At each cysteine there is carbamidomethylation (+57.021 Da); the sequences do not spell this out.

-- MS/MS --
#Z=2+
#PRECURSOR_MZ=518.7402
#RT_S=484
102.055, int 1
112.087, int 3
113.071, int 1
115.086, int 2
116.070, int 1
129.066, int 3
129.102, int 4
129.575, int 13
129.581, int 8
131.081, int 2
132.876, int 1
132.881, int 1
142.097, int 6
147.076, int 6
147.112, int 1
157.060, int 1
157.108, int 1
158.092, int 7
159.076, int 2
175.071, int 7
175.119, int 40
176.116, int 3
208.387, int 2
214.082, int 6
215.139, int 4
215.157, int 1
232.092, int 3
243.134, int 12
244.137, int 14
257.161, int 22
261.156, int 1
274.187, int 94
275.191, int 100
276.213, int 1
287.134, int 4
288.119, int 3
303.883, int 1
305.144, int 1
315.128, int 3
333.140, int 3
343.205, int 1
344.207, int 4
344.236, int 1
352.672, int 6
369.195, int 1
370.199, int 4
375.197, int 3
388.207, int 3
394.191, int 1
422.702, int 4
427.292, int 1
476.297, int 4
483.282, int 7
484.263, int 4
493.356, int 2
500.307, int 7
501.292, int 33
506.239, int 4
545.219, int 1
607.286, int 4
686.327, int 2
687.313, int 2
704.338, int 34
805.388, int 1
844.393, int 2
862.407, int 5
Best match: SSGTPTMNGGK 99%
Modified residues: none; Monoisotopic mass: 1035.4655 Da; Precursor error: +0.3 ppm; Bonds covered: 8 of 10; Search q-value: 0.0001; Measured neutral mass: 1035.466 Da; Order not fixed by the main ion series: none
Assignments: 129.102 -> y1-18 | 147.076 -> a2 | 147.112 -> y1 | 157.060 -> b2-18 | 175.071 -> b2 | 214.082 -> b3-18 | 232.092 -> b3 | 261.156 -> y3 | 305.144 -> a4 | 315.128 -> b4-18 | 333.140 -> b4 | 352.672 -> y7^2 | 375.197 -> y4 | 394.191 -> y8-18^2 | 422.702 -> y9-18^2 | 506.239 -> y5 | 607.286 -> y6 | 686.327 -> y7-18 | 687.313 -> y7-17 | 704.338 -> y7 | 805.388 -> y8 | 844.393 -> y9-18 | 862.407 -> y9

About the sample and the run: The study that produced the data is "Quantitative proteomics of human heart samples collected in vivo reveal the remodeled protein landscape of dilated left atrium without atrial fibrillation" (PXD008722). Sample organism: Homo sapiens. Recorded for this sample: material: right atrium biopsy; clinical group: mitral valve regurgitation; fraction: 10. Proteolysis was carried out with trypsin. How were the spectra acquired? On Q Exactive, using HCD.